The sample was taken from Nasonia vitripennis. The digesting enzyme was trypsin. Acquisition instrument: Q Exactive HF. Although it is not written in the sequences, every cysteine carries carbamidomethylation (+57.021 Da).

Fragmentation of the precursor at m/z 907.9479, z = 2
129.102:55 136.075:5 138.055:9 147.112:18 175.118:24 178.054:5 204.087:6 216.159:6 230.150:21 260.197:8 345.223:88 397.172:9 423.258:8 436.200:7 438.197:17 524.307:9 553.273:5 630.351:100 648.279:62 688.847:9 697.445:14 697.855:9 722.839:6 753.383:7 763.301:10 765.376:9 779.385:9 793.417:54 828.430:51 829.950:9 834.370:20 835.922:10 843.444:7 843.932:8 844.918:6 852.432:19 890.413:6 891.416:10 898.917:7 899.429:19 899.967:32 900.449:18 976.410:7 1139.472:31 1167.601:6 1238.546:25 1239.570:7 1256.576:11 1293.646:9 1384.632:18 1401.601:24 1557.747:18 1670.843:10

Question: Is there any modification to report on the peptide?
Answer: No modification to report.

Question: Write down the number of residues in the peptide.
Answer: It has 15 residues.

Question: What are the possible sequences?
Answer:
* IATKYVYNVDPDCTR, 0.90

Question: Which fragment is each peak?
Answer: 648.279 [y5] | 1139.472 [y9] | 1238.546 [y10] | 175.118 [y1] | 1401.601 [y11] | 899.429 [prec-NH3 2+] | 763.301 [y6] | 976.410 [y8] | 436.200 [y3] | 1167.601 [b10] | 136.075 [Imm-Y]

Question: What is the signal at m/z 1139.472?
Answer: Ion y9 is the peak at m/z 1139.472: the last 9 residues (YNVDPDCTR), charge 1+.

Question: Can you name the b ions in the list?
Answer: b10.

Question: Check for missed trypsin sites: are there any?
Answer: The sequence shows 1: after K4.